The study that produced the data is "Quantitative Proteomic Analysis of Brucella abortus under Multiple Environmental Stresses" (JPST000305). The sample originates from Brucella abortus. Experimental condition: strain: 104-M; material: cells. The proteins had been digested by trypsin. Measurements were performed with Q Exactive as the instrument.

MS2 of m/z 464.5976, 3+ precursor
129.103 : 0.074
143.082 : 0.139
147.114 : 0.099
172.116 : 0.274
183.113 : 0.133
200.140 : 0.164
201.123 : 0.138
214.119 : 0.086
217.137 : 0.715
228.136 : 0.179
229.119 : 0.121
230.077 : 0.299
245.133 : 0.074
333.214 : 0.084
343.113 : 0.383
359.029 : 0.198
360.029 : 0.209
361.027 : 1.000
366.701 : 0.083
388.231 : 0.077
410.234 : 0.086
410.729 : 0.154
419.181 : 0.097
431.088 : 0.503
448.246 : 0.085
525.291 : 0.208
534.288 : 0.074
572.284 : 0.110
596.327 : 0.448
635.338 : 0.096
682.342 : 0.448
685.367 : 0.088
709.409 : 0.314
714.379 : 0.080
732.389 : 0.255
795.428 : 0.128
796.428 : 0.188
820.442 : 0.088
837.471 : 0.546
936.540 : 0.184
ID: IDNLVQIAHNVR
ID confidence: very strong
PTMs: none
Chemical formula: C60H102N20O18
Calculated monoisotopic mass: 1390.7681 Da
Bonds covered: 7 of 11
From protein: UDP-3-O-acylglucosamine N-acyltransferase (lpxD, P0C111)
Observed mass: 1390.771 Da
Fragment assignments:
388.231  y3 +NVR
525.291  y4 +H
596.327  y5 +A
709.409  y6 +I
837.471  y7 +Q
936.540  y8 +V
229.119  b2 +ID
820.442  y7-NH3
410.729  y7-NH3++
201.123  a2